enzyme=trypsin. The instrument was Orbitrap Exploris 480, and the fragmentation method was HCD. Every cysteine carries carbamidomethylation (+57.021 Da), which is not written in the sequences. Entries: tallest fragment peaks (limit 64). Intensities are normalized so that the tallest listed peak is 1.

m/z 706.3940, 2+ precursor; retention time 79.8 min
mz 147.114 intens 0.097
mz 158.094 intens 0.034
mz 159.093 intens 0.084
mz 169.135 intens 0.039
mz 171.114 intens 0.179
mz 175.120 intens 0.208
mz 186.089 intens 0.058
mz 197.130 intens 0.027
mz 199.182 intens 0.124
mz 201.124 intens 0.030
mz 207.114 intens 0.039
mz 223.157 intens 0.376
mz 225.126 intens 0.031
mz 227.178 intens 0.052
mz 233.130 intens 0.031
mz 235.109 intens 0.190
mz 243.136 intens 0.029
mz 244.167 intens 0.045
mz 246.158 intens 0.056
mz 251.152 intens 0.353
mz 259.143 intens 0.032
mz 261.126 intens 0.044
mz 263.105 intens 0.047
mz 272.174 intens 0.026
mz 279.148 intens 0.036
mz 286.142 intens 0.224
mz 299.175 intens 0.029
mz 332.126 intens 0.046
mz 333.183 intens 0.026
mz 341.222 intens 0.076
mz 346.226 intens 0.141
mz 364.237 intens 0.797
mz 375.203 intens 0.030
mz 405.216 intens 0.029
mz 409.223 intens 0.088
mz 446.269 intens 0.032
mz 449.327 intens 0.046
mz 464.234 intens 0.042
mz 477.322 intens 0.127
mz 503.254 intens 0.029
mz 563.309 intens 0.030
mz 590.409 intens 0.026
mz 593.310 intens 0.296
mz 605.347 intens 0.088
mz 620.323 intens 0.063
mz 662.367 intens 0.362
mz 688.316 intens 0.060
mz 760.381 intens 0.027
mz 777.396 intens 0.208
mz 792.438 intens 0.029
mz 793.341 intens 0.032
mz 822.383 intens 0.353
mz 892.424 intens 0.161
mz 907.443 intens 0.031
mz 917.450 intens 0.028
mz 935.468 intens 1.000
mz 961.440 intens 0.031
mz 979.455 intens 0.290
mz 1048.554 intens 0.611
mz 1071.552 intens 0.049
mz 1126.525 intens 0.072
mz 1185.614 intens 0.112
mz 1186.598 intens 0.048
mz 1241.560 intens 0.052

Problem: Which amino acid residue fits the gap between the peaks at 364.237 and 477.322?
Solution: The gap amounts to 113.085; the matching residue is leucine or isoleucine (L/I) at residue mass 113.084.

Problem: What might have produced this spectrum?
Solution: LLHIIDSGVGMTR 0.99

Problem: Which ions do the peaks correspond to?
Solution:
m/z 175.120: y1+
m/z 464.234: y4+
m/z 620.323: y6+
m/z 822.383: y8+
m/z 935.468: y9+
m/z 1048.554: y10+
m/z 1185.614: y11+
m/z 593.310: y11++
m/z 227.178: b2+
m/z 364.237: b3+
m/z 477.322: b4+
m/z 590.409: b5+
m/z 158.094: y1-NH3+
m/z 259.143: y2-NH3+
m/z 917.450: y9-H2O+
m/z 346.226: b3-H2O+
m/z 199.182: a2+
m/z 449.327: a4+
m/z 223.157: internal LH-CO
m/z 251.152: internal LH